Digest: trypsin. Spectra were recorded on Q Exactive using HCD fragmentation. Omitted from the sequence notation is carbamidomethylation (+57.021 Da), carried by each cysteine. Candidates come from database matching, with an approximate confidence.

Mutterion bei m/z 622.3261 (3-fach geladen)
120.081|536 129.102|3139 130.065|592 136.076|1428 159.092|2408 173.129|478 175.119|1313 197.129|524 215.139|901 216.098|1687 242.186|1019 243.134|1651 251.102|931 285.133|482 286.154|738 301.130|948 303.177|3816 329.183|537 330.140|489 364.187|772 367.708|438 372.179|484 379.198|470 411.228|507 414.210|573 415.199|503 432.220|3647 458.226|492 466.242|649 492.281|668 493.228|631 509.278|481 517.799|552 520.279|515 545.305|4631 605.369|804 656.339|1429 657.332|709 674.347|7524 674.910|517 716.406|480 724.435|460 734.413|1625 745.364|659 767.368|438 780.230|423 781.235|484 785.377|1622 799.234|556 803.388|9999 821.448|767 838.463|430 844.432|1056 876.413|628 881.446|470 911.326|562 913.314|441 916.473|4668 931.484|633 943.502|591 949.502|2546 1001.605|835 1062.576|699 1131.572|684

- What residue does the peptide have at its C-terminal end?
  Arginine, symbol R.

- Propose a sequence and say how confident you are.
  1) LKSYLESQLEELEQR: confident, 98%

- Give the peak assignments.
  803.39 y6, 674.35 y5, 916.47 y7, 545.31 y4, 303.18 y2, 432.22 y3, 949.50 b8, 216.10 int SQ, 243.13 int LE, 734.41 b6, 785.38 y6-H2O, 656.34 y5-H2O, 136.08 immonium Y, 175.12 y1, 242.19 b2, 251.10 int SY, 215.14 int LE-CO, 605.37 b5, 364.19 int SYL, 821.45 b7, 286.15 y2-NH3, 1062.58 b9, 1131.57 y9, 492.28 b4, 466.24 b8-H2O 2+, 931.48 b8-H2O, 493.23 int SYLE, 414.21 y3-H2O, 329.18 int SQL, 411.23 b7 2+, 415.20 y3-NH3, 458.23 int LESQ, 372.18 int LEE, 716.41 b6-H2O, 379.20 int KSY, 367.71 b6 2+

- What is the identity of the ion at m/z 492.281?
  m/z 492.281 represents b4, namely the first 4 residues (LKSY), charge 1+.